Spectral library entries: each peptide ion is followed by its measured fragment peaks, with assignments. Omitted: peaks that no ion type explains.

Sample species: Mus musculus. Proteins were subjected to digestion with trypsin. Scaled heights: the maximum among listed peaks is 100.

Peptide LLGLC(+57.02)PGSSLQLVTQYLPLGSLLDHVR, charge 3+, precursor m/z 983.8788
133.043 11 C(cam) immonium
136.076 14 Y immonium
175.119 8 y1
199.180 16 a2
227.175 12 b2
230.113 9 internal-TQ
284.197 25 b3
331.143 9 internal-GLC(+57.02)
369.285 12 a4
397.280 6 b4
411.246 21 y3
444.229 9 internal-LGLC(+57.02)
526.274 6 y4
529.318 6 a5
553.820 16 y10 2+
557.310 11 b5
570.289 8 internal-PGSSLQ
683.373 8 y12-NH3 2+
839.471 6 y7
896.493 15 y8
1009.586 5 y9
1106.629 100 y10
1126.592 12 b11
1197.167 20 y22 2+
1219.717 16 y11
1239.680 7 b12
1277.194 5 y23 2+
1382.781 11 y12
1611.882 14 y14
1710.967 5 y15
Assignment confidence: confident, 99%

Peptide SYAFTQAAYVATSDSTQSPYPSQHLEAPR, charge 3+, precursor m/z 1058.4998
120.081 24 F immonium
136.075 21 Y immonium
175.119 12 y1
223.107 84 a2
230.113 12 internal-TQ
251.102 96 b2
272.171 40 y2
306.144 12 internal-AAY
322.139 97 b3
343.209 29 y3
472.252 21 y4
517.774 16 y9 2+
585.334 21 y5
647.829 12 y11 2+
691.345 12 y12 2+
722.394 25 y6
751.339 16 b7-H2O
950.445 12 y17 2+
1000.963 21 y18 2+
1034.537 93 y9
1036.485 33 y19 2+
1086.021 25 y20 2+
1167.545 41 y21 2+
1203.074 30 y22 2+
1238.590 33 y23 2+
1294.110 12 y24-NH3 2+
1294.651 100 y11
1302.628 15 y24 2+
1381.687 44 y12
1697.810 11 y15
Assignment confidence: confident, 99%

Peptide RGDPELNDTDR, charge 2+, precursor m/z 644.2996
112.087 3 R-NH3 immonium
157.107 5 y1-H2O
158.091 5 y1-NH3
175.119 44 y1
227.101 3 internal-PE
312.129 10 b3-NH3
329.156 100 b3
391.193 31 y3
555.251 7 b5
635.293 6 prec-H2O 2+
635.787 32 prec-NH3 2+
668.330 4 b6
733.344 7 y6
880.370 4 b8-NH3
897.405 21 b8
959.441 79 y8
1096.461 2 b10-NH3
1113.480 15 b10
1114.455 4 y10-NH3
1131.480 5 y10
Assignment confidence: confident, 99%

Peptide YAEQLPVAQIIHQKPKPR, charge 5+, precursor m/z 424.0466
110.071 25 H immonium
136.076 81 Y immonium
175.119 30 y1
207.113 24 a2
235.107 42 b2
364.149 30 b3
445.771 47 y7 2+
492.208 36 b4
497.320 48 y4
504.643 41 y13 3+
558.850 30 y9 2+
614.368 30 y10-NH3 2+
658.400 100 y11 2+
707.939 26 y12 2+
Assignment confidence: confident, 99%

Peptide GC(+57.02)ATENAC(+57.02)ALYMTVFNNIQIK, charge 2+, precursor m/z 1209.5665
136.076 39 Y immonium
147.113 33 y1
218.059 48 b2
289.096 33 b3
370.245 35 y3-H2O
371.230 41 y3-NH3
388.255 53 y3
501.173 28 b5-H2O
501.339 31 y4
615.385 40 y5
616.202 47 b6-NH3
687.240 60 b7-NH3
704.263 41 b7
729.427 59 y6
876.495 100 y7
975.568 40 y8
1076.611 69 y9
1207.652 76 y10
1370.714 86 y11
1371.718 88 y11 isotope
1483.801 35 y12
1484.795 44 y12 isotope
1554.839 28 y13
1555.836 36 y13 isotope
Assignment confidence: confident, 99%